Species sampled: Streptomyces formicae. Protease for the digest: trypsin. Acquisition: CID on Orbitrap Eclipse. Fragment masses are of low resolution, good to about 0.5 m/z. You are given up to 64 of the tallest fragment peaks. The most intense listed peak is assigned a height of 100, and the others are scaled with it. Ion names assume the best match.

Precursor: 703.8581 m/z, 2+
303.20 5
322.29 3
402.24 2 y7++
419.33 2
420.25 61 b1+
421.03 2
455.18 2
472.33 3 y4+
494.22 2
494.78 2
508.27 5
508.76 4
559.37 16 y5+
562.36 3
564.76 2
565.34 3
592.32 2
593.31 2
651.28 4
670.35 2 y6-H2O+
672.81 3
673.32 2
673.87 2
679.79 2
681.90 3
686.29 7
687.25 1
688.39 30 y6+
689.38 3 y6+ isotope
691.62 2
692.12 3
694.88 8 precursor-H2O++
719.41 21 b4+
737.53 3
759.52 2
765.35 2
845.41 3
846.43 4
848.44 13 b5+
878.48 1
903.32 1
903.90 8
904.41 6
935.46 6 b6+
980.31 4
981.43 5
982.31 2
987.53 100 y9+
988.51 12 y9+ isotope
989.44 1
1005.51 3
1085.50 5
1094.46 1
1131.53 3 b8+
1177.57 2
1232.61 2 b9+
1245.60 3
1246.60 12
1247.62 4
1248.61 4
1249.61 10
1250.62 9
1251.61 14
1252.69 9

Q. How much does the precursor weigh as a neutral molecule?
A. Multiplying (m/z − 1.00728) by 2 gives a neutral mass of 1405.702 Da.

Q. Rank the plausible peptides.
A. [TMTpro]-DPSDESPVTR 0.99

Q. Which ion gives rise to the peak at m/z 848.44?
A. The ion at m/z 848.44 is b5+, corresponding to the first 5 residues (DPSDE), charge 1+.